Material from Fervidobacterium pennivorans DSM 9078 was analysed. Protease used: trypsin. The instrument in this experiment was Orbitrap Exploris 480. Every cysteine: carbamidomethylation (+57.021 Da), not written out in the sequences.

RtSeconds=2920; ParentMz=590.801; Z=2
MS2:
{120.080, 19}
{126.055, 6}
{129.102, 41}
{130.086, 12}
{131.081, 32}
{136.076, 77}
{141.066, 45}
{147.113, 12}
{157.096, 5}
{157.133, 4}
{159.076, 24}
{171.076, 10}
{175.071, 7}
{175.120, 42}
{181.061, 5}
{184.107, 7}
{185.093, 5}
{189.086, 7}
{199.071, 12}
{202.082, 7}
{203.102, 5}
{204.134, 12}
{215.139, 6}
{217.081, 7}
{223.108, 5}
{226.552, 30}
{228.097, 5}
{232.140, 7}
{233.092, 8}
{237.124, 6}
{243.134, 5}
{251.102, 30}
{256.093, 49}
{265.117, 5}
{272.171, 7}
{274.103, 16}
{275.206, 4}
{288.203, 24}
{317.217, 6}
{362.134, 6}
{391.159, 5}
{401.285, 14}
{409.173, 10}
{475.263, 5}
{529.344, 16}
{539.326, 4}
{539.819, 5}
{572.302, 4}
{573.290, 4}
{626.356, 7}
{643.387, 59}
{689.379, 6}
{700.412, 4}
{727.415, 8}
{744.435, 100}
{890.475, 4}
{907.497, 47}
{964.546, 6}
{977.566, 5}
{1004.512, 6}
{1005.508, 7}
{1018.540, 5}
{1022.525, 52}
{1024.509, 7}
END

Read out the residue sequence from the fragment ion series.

From precursor m/z 590.801 and charge 2+, the neutral mass comes to 1179.587 Da.

Here is the y series, read from the C-terminus and starting from water plus a proton (19.018):
y1 175.120: +156.102 = R
y2 288.203: +113.083 = L/I
y3 401.285: +113.082 = L/I
y4 529.344: +128.059 = Q
y5 643.387: +114.043 = N
y6 744.435: +101.048 = T
y7 907.497: +163.062 = Y
y8 1022.525: +115.028 = D
The gap from the last y ion to the whole peptide (MH+) is 158.07, which corresponds to possibly A + S, or G + T (order not shown)

b ions read from the N-terminal end; the starting point is a proton (1.007):
b2 159.076: +158.069 = possibly A + S, or G + T (order not shown)
b3 274.103: +115.027 = D

From these steps alone: (158.069 Da)DYTNQLLR. Read L as L or I.

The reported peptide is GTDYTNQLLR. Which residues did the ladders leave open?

- GT: calculated 158.069, observed 158.069
The peptide's calculated mass is 1179.588 Da.

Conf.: 99%
Fragment matches: 175.120: y1; 288.203: y2; 401.285: y3; 529.344: y4; 643.387: y5; 744.435: y6; 907.497: y7; 1022.525: y8; 159.076: b2; 274.103: b3; 626.356: y5-NH3; 727.415: y6-NH3; 890.475: y7-NH3; 1004.512: y8-H2O; 141.066: b2-H2O; 256.093: b3-H2O; 131.081: a2; 189.086: TD-CO internal; 199.071: TD-H2O internal; 217.081: TD internal; 237.124: YT-CO internal; 265.117: YT internal; 136.076: imm(Y); 1005.508: y8-H2O iso1